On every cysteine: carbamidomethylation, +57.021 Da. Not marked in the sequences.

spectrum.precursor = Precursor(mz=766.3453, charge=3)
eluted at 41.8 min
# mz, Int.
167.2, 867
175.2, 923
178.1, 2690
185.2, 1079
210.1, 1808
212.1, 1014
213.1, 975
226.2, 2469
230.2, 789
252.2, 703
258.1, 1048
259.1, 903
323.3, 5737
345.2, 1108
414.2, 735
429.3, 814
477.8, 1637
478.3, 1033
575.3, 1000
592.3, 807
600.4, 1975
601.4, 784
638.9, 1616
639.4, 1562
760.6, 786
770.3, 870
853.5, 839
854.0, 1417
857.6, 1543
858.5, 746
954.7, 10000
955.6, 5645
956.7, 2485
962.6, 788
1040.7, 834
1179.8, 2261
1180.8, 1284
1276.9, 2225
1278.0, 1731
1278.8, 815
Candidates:
#1 CPSSCPATCPPKPPTCAPGVR (strong)
Modified residues: only the fixed ones | Chemical formula: C94H153N29O30S4 | Share of listed intensity explained: 52% | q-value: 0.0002 | Measured neutral mass: 2296.014 Da
Peak assignments: [(175.2, "y1"), (230.2, "a2"), (258.1, "b2"), (345.2, "b3"), (414.2, "b4-H2O"), (429.3, "y8(2+)"), (477.8, "y9(2+)"), (592.3, "b5"), (638.9, "y12(2+)"), (853.5, "y16(2+)"), (857.6, "y8"), (858.5, "y8 M+1"), (954.7, "y9"), (955.6, "y9 M+1"), (1179.8, "y11"), (1180.8, "y11 M+1"), (1276.9, "y12"), (1278.0, "y12 M+1")]

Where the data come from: The sample was digested using trypsin. Fragmentation technique: HCD. Fragment m/z values are accurate only to about 0.5.